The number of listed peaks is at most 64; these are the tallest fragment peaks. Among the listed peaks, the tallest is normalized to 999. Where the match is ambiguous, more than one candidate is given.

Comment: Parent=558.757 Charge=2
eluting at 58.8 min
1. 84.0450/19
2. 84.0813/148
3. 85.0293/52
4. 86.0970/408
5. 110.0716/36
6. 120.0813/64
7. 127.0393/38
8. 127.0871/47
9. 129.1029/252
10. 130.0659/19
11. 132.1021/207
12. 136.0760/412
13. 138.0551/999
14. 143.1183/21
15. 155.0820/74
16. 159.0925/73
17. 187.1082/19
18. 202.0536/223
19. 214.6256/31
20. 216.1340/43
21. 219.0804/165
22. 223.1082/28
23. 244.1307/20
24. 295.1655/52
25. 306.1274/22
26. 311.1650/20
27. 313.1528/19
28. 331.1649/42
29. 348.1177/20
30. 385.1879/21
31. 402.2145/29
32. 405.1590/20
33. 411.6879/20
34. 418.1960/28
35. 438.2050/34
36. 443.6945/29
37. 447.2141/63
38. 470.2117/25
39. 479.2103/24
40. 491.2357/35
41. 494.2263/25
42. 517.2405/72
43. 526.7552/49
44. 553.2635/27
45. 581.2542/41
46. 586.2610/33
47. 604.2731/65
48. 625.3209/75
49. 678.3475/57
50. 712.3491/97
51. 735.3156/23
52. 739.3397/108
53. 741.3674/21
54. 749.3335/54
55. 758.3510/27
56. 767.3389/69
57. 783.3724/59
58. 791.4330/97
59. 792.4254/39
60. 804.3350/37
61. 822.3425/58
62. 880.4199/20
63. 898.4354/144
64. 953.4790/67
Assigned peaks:
132.1021: y1 +L
295.1655: y2 +Y
625.3209: y5 +KDS
712.3491: y6 +S
898.4354: y7 +W
219.0804: b2 +AM(ox)
405.1590: b3 +W
735.3156: b6 +SKD
822.3425: b7 +S
479.2103: y4-H2O
880.4199: y7-H2O
155.0820: b2-CH4SO
758.3510: b7-CH4SO
804.3350: b7-H2O
526.7552: prec-CH4SO++
402.2145: int. WSK
418.1960: int. SKDS
494.2263: int. KDSY
517.2405: int. WSKD
84.0813: Imm-K-NH3
86.0970: Imm-L/I
136.0760: Imm-Y
159.0925: Imm-W
Ranked matches:
1. AM(ox)WSKDSYL - 0.99
Modifications: oxidation on M2
Calculated monoisotopic mass: 1115.4957 Da
Matched intensity: 43%
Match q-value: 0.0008
Species: Homo sapiens
Precursor neutral mass: 1115.499 Da

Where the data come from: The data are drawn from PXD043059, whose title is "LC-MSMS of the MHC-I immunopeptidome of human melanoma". Sample origin: Homo sapiens. Experimental condition: extract: MHC class I immunoprecipitated peptides. Protease: none. Spectra were acquired on orbitrap.